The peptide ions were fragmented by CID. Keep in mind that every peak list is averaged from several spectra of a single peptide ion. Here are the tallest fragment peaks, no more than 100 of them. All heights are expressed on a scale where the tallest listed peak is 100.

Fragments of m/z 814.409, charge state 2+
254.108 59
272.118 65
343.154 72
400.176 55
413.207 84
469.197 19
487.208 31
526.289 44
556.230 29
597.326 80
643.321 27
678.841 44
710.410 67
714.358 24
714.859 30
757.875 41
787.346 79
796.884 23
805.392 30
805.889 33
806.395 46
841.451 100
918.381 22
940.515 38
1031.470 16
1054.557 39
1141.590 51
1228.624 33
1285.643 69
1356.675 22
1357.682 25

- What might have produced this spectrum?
  1. [+42.0106]-ASAAGSSNVMLAIHEK, 0.99

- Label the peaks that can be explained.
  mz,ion
254.108,b3-H2O
272.118,b3
343.154,b4
400.176,b5
413.207,y3
469.197,b6-H2O
487.208,b6
526.289,y4
556.230,b7-H2O
597.326,y5
643.321,y12++
678.841,y13++
710.410,y6
714.358,y14++
714.859,y14++ isotope
757.875,y15++
787.346,b9
805.392,precursor-H2O++
805.889,precursor-NH3++
806.395,precursor-NH3++ isotope
841.451,y7
918.381,b10
940.515,y8
1031.470,b11
1054.557,y9
1141.590,y10
1228.624,y11
1285.643,y12
1356.675,y13
1357.682,y13 isotope